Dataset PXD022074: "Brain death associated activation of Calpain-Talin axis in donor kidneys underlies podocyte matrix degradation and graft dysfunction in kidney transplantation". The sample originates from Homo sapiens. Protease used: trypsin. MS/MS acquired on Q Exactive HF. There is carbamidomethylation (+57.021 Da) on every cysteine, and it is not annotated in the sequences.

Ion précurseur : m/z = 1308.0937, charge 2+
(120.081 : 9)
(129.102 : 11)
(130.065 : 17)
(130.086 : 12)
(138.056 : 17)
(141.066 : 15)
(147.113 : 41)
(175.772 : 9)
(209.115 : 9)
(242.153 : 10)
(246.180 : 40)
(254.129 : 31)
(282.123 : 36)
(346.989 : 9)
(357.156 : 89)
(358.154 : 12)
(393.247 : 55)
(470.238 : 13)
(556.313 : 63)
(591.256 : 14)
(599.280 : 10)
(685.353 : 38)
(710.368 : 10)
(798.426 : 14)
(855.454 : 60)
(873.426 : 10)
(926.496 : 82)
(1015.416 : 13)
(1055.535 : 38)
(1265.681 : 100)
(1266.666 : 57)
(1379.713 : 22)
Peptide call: [Acetyl]-AWGLEM[Oxidation]NCDTNPLEAGLEYFVK
ID confidence: 85%
Alternatives: nothing close
Chemical formula: C116H171N27O38S2 | Explained intensity: 76% | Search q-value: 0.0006 | Protein: Dimethylglycine dehydrogenase, mitochondrial (DMGDH, Q9UI17) | Protein's organism: Homo sapiens | Order taken from the database: A1-G3, M6-T10, P12-L13
Marked peaks: F immonium = 120.081 | y1-H2O = 129.102 | y1-NH3 = 130.086 | y1 = 147.113 | y2 = 246.180 | b2-H2O = 282.123 | b3 = 357.156 | y3 = 393.247 | b4 = 470.238 | y4 = 556.313 | b5 = 599.280 | y5 = 685.353 | y6 = 798.426 | y7 = 855.454 | y8 = 926.496 | y9 = 1055.535 | y11 = 1265.681 | y12 = 1379.713